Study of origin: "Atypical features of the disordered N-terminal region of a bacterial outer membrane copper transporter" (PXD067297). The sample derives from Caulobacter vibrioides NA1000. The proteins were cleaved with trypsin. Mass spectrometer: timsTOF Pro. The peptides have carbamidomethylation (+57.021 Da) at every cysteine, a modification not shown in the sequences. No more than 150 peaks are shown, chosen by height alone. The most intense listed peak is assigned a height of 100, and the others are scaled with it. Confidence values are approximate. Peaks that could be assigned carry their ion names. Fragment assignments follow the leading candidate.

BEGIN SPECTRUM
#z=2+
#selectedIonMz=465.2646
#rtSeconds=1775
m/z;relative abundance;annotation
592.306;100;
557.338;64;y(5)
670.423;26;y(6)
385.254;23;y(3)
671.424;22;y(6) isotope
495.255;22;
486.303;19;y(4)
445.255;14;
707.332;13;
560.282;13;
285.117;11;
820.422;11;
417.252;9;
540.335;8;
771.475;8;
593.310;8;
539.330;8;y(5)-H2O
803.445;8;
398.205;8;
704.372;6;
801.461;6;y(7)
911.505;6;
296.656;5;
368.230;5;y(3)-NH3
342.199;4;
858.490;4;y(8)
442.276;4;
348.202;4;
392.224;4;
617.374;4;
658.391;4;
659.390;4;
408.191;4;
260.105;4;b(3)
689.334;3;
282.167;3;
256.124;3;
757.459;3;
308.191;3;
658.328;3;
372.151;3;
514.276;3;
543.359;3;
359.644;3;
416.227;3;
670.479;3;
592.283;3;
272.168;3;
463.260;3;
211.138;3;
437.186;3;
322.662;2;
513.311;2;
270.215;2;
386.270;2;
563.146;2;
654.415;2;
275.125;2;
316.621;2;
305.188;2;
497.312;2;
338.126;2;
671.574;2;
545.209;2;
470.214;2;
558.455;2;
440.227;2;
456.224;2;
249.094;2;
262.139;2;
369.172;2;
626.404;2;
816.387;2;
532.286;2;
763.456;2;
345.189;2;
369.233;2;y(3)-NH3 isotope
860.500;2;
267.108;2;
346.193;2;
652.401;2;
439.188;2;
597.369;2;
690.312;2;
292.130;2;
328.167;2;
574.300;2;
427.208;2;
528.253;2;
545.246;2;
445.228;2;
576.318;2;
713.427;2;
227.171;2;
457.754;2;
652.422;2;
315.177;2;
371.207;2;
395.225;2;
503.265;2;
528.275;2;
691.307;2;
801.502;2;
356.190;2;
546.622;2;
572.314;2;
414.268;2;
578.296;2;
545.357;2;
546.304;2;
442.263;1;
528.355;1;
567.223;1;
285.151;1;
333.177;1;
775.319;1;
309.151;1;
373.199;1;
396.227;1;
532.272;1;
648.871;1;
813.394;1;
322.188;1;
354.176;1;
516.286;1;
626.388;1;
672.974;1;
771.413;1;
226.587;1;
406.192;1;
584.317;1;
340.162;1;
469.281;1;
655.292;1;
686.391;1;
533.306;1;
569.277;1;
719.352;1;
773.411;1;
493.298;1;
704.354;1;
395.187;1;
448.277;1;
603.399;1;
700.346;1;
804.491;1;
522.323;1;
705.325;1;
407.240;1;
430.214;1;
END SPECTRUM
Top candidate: AGMLATPLR - very strong, 99%
Modifications: none
Formula: C40H72N12O11S
Explained intensity: 27%
Bonds covered: 6 of 8
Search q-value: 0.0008
Source protein: Holliday junction branch migration complex subunit RuvB (ruvB, B8H454)
Protein positions: 162-170
Species: Caulobacter vibrioides
Neutral mass: 928.515 Da